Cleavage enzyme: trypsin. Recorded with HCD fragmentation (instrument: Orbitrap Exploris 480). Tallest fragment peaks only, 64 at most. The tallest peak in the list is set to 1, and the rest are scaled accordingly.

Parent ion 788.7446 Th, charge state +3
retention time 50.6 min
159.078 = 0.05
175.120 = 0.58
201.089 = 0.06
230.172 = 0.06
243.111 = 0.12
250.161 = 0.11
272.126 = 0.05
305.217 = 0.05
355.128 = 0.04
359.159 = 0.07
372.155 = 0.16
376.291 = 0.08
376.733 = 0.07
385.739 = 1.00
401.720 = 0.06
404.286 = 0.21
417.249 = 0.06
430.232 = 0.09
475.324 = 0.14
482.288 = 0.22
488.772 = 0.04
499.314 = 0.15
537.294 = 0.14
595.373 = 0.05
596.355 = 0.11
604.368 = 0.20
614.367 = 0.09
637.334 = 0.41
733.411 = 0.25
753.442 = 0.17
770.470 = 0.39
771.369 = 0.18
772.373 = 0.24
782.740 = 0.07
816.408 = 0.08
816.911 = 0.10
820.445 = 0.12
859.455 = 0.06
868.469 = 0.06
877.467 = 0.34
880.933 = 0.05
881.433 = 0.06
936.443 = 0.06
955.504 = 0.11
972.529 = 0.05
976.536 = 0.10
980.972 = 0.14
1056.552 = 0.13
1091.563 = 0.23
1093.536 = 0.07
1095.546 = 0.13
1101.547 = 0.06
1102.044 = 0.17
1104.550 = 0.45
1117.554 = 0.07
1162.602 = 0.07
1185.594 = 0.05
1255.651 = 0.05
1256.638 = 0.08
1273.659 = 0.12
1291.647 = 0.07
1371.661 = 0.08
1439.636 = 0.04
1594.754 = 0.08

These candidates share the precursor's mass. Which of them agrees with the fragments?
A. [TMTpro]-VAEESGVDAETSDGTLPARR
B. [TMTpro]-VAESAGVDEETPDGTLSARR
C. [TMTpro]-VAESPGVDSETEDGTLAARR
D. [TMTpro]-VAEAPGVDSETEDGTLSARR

A

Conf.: near certain, 99%
Ion assignments: 385.739 [y7++]; 175.120 [y1+]; 637.334 [y12++]; 770.470 [y7+]; 877.467 [b6+]; 733.411 [b4+]; 1091.563 [b8+]; 482.288 [y4-NH3+]; 404.286 [b1+]; 604.368 [b3+]; 753.442 [y7-NH3+]; 499.314 [y4+]; 980.972 [y19++]; 475.324 [b2+]; 537.294 [y10++]; 1056.552 [y10-NH3+]; 1095.546 [b19++]; 1273.659 [y12+]; 820.445 [b5+]; 250.161 [y4++]; 955.504 [y9-NH3+]; 976.536 [b7+]; 816.911 [y16++ isotope]; 816.408 [y16++]; 1256.638 [y12-NH3+]; 1594.754 [b13+]; 376.291 [a1+]; 1371.661 [y13-NH3+]; 1162.602 [b9+]; 782.740 [prec-H2O+++]; 1291.647 [b10+]; 376.733 [y7-H2O++]; 359.159 [int. SGVD]; 868.469 [y8-NH3+]; 201.089 [int. AE]; 936.443 [y18-H2O++]; 859.455 [b6-H2O+]; 881.433 [y17++ isotope]; 595.373 [y5-NH3+]; 305.217 [whole tag]; 1185.594 [y11-NH3+]; 880.933 [y17++]; 972.529 [y9+]; 272.126 [int. GVD]; 1255.651 [y12-H2O+]; 159.078 [int. GT]